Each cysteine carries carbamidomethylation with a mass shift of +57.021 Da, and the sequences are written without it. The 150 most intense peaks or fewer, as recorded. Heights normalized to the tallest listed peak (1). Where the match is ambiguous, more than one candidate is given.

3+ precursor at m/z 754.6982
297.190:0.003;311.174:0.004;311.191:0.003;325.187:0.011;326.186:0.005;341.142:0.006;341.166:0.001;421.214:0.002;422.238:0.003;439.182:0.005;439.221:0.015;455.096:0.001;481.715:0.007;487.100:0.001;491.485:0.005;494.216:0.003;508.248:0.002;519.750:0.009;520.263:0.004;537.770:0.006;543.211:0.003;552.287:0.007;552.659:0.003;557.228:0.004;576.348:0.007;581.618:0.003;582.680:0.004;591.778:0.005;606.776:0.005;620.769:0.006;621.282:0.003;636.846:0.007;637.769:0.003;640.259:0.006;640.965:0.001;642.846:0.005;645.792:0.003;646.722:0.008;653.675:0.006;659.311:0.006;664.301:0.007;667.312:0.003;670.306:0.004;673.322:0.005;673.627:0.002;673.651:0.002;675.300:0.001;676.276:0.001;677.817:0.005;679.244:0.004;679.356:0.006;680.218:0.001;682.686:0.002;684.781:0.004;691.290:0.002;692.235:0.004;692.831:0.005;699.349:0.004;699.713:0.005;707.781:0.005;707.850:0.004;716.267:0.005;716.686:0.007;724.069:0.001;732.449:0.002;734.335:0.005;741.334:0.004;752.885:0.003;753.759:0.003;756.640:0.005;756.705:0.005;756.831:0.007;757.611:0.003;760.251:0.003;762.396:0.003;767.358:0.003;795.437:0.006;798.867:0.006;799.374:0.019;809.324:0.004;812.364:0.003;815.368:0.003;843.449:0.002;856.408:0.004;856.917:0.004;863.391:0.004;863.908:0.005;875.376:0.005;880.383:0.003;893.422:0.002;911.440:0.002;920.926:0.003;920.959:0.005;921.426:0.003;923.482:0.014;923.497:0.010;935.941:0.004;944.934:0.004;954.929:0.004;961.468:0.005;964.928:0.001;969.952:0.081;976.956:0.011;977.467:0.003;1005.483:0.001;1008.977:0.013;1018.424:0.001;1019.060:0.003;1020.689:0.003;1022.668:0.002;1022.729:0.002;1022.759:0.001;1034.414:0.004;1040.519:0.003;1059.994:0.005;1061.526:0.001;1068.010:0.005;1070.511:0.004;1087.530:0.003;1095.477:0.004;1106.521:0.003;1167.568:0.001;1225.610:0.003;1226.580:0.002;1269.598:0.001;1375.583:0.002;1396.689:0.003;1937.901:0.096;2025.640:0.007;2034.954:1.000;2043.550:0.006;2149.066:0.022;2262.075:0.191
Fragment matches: y3 +EYK (439.221) | y7 (923.482) | y11 (1396.689) | y14²⁺ +DAE (856.408) | y15²⁺ +E (920.926) | y16 +P (1937.901) | y17 +P (2034.954) | y18³⁺ +L (716.686) | b4 (325.187) | b5 +P (422.238) | b13²⁺ (670.306) | b14²⁺ +Q (734.335) | b18²⁺ (976.956) | y3-H2O (421.214) | y17-H2O²⁺ (1008.977) | prec (2262.075) | int(PPED) (439.182) | y15²⁺+i (921.426)
Peptide matches:
1. GGLPPEDAEKTEDQLKDEYK - high, 90%
Elemental formula: C97H152N24O38; Precursor error: +1.3 ppm; Intensity explained: 72%; Protein: Trigger factor (tig, B8GX17); Protein positions: 331-350; Organism: Caulobacter vibrioides; Neutral mass: 2261.073 Da; Residues whose order the peaks leave open: D7-E9, K10-D13, L15-D17, Y19-K20

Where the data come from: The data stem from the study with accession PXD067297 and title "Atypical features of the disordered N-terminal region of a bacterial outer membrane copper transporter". Taxonomy: Caulobacter vibrioides NA1000. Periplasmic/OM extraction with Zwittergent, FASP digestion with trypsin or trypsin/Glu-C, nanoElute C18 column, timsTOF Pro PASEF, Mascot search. Sample conditions: strain: NA1000; medium: PYE. Proteolytic enzyme: trypsin. Instrument of acquisition: timsTOF Pro.